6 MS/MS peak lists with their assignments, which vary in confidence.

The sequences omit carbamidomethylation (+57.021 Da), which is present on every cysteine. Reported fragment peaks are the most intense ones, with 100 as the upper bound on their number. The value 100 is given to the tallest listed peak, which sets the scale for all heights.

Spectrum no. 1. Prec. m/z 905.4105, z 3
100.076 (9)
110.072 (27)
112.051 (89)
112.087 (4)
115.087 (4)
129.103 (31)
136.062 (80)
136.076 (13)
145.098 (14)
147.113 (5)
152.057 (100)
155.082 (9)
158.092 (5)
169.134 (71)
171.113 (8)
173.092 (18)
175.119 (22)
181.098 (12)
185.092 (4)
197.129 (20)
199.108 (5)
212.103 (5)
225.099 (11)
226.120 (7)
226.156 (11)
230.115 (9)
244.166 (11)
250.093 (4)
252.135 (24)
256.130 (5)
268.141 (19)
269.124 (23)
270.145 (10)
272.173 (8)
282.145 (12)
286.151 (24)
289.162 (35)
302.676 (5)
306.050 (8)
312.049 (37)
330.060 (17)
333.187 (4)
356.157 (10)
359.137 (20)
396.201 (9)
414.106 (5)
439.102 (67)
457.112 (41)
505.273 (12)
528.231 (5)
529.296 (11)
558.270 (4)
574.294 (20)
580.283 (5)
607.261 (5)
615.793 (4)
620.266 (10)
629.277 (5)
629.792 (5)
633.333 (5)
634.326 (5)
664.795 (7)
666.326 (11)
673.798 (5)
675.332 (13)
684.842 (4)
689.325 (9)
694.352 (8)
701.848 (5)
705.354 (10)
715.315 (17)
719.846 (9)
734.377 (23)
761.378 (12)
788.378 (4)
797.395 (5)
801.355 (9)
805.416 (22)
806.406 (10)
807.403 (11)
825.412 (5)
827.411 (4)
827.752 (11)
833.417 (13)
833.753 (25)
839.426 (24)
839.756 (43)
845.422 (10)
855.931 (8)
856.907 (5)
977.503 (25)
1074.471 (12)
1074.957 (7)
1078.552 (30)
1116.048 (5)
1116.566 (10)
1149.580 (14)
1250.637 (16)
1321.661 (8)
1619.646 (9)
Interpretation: ERPGSRGST(ph)TTT(ph)ATATATATQTAASR isolated at M+2 (prob. 15%); or ERPGSRGSTTT(ph)T(ph)ATATATATQTAASR isolated at M+2 (prob. 15%); or ERPGSRGSTT(ph)TT(ph)ATATATATQTAASR isolated at M+2 (prob. 10%); or ERPGSRGST(ph)TT(ph)TATATATATQTAASR isolated at M+2 (prob. 10%); or something unlisted (prob. 50%)
Localization is not certain.
Peak assignments (top candidate): 175.119 (y1), 333.187 (y3), 505.273 (y5), 633.333 (y6), 734.377 (y7), 805.416 (y8), 977.503 (y10), 1078.552 (y11), 1149.580 (y12), 1250.637 (y13), 1321.661 (y14), 286.151 (b2), 827.411 (b8), 158.092 (y1-NH3), 788.378 (y8-NH3), 268.141 (b2-H2O), 269.124 (b2-NH3), 212.103 (b4-NH3(2+)), 666.326 (b6-NH3), 112.087 (imm. R-NH3)

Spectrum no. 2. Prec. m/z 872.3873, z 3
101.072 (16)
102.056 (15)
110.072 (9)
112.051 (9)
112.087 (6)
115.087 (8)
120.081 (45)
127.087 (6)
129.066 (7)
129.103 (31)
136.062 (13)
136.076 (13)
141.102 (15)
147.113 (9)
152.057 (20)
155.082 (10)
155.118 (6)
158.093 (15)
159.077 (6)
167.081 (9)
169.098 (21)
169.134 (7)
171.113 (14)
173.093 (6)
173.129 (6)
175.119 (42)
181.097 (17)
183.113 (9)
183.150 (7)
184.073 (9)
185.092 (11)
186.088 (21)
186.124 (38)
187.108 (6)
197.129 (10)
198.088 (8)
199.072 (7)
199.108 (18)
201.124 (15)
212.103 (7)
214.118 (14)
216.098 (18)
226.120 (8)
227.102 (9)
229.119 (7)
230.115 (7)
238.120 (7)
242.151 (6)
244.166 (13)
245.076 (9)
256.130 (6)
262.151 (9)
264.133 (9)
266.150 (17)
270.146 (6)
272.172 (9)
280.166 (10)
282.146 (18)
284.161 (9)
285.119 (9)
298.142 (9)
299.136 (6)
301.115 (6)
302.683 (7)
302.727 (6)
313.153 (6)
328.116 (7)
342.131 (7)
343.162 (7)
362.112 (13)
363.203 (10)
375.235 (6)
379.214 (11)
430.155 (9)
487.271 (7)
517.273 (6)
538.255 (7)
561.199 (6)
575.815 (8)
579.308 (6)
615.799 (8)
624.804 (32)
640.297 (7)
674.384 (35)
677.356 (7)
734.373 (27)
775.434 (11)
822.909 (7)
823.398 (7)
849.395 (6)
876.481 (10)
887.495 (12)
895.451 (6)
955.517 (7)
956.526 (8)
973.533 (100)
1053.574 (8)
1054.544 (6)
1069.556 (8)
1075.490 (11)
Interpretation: NADEMGDSVSDLS(ph)QLPTTPTISTR (prob. 50%); or NADEMGDSVS(ph)DLSQLPTTPTISTR (prob. 20%); or NADEMGDS(ph)VSDLSQLPTTPTISTR (prob. 20%)
Localization is not certain.
Peak assignments (top candidate): 175.119 (y1), 363.203 (y3), 674.384 (y6), 775.434 (y7), 876.481 (y8), 973.533 (y9), 487.271 (y9(2+)), 186.088 (b2), 301.115 (b3), 430.155 (b4), 561.199 (b5), 280.166 (y5-H2O(2+)), 379.214 (y7-H2O(2+)), 955.517 (y9-H2O), 158.093 (a2), 101.072 (imm. Q), 102.056 (imm. E), 112.087 (imm. R-NH3), 956.526 (y9-H2O+i)

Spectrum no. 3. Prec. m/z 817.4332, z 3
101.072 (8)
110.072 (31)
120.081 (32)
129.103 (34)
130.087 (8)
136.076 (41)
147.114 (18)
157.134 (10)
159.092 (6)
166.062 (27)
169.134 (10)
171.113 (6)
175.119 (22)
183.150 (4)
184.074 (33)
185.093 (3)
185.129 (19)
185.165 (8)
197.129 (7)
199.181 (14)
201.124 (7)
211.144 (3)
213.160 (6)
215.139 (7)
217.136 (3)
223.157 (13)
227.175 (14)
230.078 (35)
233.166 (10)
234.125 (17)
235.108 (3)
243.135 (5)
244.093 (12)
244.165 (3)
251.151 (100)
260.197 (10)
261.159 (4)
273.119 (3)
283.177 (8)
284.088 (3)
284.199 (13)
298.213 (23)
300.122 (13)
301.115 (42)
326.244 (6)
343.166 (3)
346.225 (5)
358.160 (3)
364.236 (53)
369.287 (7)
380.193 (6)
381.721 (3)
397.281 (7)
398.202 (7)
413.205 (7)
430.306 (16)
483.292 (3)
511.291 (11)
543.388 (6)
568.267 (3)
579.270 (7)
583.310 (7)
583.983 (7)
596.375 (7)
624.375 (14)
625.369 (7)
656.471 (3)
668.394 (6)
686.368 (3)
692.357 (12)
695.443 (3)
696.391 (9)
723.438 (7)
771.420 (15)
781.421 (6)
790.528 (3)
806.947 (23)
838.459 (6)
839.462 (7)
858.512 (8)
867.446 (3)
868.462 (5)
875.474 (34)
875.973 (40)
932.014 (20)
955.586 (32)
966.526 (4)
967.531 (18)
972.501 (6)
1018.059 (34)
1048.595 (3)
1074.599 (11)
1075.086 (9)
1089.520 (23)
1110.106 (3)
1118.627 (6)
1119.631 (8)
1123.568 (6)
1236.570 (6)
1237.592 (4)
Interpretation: NDALTAIHAGLTAARDEILAANAR isolated at M+2 (prob. 90%)
Modified residues: none
Calculated monoisotopic mass: 2447.2881 Da
Cleavages seen: 11 of 23
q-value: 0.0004
Residues the ladder does not order: N1-D2, G10-L11, T12-R15, D16-A23
Peak assignments: 175.119 (y1), 972.501 (y9), 686.368 (y13(2+)), 771.420 (y15(2+)), 806.947 (y16(2+)), 875.474 (y17(2+)), 932.014 (y18(2+)), 967.531 (y19(2+)), 1018.059 (y20(2+)), 1074.599 (y21(2+)), 1110.106 (y22(2+)), 230.078 (b2), 301.115 (b3), 343.166 (y3-NH3), 839.462 (y8-H2O), 284.088 (b3-NH3), 568.267 (b6-H2O), 273.119 (a3), 298.213 (internal ILA), 358.160 (internal DEI), 110.072 (imm. H), 875.973 (y17(2+)+i)

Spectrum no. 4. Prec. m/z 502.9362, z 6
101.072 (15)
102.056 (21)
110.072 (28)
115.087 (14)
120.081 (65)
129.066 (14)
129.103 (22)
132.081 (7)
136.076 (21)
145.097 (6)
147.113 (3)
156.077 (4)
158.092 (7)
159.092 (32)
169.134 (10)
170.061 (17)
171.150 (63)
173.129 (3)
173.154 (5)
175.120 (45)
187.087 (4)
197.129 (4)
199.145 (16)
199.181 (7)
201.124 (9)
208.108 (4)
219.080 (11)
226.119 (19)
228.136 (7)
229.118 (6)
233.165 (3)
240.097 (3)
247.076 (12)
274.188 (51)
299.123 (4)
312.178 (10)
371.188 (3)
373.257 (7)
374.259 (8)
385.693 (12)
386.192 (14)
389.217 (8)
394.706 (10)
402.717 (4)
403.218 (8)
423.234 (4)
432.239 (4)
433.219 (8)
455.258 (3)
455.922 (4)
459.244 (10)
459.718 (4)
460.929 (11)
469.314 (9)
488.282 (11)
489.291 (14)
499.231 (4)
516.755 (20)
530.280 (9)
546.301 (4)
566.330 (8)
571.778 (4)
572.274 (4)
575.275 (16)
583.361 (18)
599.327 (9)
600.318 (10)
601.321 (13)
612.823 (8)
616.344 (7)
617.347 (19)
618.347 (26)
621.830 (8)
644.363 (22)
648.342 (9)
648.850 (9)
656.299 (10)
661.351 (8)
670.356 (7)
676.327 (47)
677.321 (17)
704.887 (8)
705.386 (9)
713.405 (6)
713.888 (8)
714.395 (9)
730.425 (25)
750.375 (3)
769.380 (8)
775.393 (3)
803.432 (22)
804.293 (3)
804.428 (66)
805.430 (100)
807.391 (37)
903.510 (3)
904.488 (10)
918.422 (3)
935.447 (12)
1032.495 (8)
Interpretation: EAIHLADKHNLIAPVVEQPQYNAFHR isolated at M+2 (prob. 90%)
Modified residues: none
Calculated monoisotopic mass: 3009.5573 Da
Cleavages seen: 11 of 25
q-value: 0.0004
Residues the ladder does not order: E1-H4, L5-D7, K8-L11, I12-A13, P14-Q18, Y21-N22
Peak assignments: 175.120 (y1), 312.178 (y2), 459.244 (y3), 530.280 (y4), 807.391 (y6), 935.447 (y7), 1032.495 (y8), 516.755 (y8(2+)), 226.119 (b4(2+)), 750.375 (b7), 621.830 (b11(2+)), 713.888 (b13(2+)), 158.092 (y1-NH3), 918.422 (y7-NH3), 459.718 (y7-NH3(2+)), 572.274 (y9-NH3(2+)), 433.219 (b4-H2O), 546.301 (b5-H2O), 617.347 (b6-H2O), 612.823 (b11-H2O(2+)), 704.887 (b13-H2O(2+)), 705.386 (b13-NH3(2+)), 803.432 (b15-NH3(2+)), 102.056 (a1), 101.072 (imm. Q), 110.072 (imm. H), 120.081 (imm. F), 136.076 (imm. Y), 618.347 (b6-H2O+i), 714.395 (b13(2+)+i)

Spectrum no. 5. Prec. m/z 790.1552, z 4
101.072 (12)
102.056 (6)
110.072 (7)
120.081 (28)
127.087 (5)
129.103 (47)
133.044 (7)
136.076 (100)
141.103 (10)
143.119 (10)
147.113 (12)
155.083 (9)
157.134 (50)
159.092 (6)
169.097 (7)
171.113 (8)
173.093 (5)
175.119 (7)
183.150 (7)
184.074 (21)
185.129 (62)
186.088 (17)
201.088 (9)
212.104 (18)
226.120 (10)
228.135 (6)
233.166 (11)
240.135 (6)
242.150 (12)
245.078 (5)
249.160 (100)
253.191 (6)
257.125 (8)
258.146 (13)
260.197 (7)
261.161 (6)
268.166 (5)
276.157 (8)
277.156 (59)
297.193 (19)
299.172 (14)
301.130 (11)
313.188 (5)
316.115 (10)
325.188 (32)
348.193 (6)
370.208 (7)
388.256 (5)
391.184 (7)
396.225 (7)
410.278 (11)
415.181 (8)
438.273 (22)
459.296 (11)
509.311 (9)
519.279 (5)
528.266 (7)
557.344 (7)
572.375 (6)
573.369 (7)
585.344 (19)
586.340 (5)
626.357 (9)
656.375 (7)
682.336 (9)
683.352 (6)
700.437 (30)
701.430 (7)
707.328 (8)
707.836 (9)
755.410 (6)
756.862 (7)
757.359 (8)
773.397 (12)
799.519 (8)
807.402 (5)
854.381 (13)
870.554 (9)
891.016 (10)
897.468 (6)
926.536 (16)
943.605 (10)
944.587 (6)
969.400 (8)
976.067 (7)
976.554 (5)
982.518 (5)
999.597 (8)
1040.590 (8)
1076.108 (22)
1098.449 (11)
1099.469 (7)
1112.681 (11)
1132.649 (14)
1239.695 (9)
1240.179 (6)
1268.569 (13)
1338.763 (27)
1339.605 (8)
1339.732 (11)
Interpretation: YLAPGGLIFPDKATIFIAGIEDGDYKDEK isolated at M+1 (prob. 90%)
Modified residues: none
Calculated monoisotopic mass: 3155.6067 Da
Cleavages seen: 9 of 28
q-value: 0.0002
Residues the ladder does not order: Y1-L2, P4-I17, G19-D24
Peak assignments: 147.113 (y1), 276.157 (y2), 391.184 (y3), 519.279 (y4), 682.336 (y5), 1268.569 (y11), 1339.605 (y12), 277.156 (b2), 348.193 (b3), 129.103 (y1-H2O), 258.146 (y2-H2O), 249.160 (a2), 212.104 (internal PGG), 226.120 (internal APG), 228.135 (internal GGL), 242.150 (internal IAG), 325.188 (internal PGGL), 415.181 (internal GIED), 438.273 (internal PGGLI), 585.344 (internal PGGLIF), 626.357 (internal PDKATI), 102.056 (imm. E), 120.081 (imm. F), 136.076 (imm. Y)

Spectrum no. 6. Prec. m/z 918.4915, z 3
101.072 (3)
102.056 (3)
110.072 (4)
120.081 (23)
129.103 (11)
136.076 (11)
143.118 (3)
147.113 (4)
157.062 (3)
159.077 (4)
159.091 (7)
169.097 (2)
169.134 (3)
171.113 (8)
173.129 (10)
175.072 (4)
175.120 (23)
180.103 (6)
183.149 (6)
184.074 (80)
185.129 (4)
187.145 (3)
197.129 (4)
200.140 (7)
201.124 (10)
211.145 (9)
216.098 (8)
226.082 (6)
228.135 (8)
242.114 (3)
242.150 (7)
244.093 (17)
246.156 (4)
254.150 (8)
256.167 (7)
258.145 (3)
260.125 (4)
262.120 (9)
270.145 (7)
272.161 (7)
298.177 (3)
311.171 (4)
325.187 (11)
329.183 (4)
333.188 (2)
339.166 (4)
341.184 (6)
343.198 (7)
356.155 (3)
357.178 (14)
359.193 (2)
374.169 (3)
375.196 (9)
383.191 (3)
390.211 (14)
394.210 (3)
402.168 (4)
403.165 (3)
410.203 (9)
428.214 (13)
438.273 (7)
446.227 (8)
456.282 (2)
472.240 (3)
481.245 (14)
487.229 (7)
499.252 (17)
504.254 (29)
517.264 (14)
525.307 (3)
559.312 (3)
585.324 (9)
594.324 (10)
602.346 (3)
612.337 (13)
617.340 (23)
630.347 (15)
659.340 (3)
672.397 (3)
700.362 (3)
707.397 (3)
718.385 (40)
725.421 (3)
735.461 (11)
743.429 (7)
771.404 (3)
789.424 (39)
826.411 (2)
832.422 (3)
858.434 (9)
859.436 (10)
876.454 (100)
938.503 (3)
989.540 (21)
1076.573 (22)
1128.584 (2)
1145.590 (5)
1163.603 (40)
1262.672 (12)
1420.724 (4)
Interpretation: SSSLAALLFNLNTSAVSSISATINGSAR isolated at M+1 (prob. 90%); or SSSLAALLFNLN(deam)TSAVSSISATINGSAR (prob. 5%)
Either deamidation, or the instrument picked a heavier isotope.
Modified residues: none
Calculated monoisotopic mass: 2751.4403 Da
Cleavages seen: 18 of 27
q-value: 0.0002
Residues the ladder does not order: S3-A5, F9-A15
Peak assignments (top candidate): 175.120 (y1), 246.156 (y2), 333.188 (y3), 390.211 (y4), 504.254 (y5), 617.340 (y6), 718.385 (y7), 789.424 (y8), 876.454 (y9), 989.540 (y10), 1076.573 (y11), 1163.603 (y12), 1262.672 (y13), 175.072 (b2), 446.227 (b5), 517.264 (b6), 630.347 (b7), 743.429 (b8), 487.229 (y5-NH3), 859.436 (y9-NH3), 1145.590 (y12-H2O), 157.062 (b2-H2O), 244.093 (b3-H2O), 357.178 (b4-H2O), 428.214 (b5-H2O), 499.252 (b6-H2O), 612.337 (b7-H2O), 725.421 (b8-H2O), 143.118 (internal AV-CO), 159.077 (internal SA), 171.113 (internal AV), 173.129 (internal SL-CO), 185.129 (internal LA), 200.140 (internal NL-CO), 201.124 (internal SL), 216.098 (internal NT), 228.135 (internal NL), 242.114 (internal TSA-H2O), 254.150 (internal SLA-H2O), 256.167 (internal LAA), 258.145 (internal SAV), 260.125 (internal TSA), 262.120 (internal FN), 272.161 (internal SLA), 311.171 (internal LNT-H2O), 329.183 (internal LNT), 343.198 (internal SLAA), 359.193 (internal SSLA), 374.169 (internal NTSA), 120.081 (imm. F)

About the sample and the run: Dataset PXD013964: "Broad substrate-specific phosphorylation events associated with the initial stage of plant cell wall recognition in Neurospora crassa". Origin (species): Neurospora crassa. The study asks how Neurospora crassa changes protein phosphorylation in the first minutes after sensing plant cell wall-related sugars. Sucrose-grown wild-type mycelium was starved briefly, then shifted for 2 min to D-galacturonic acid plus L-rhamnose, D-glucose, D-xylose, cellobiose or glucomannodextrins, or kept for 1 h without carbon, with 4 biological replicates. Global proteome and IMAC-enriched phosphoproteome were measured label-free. Protease used: trypsin. The spectra were recorded on Q Exactive.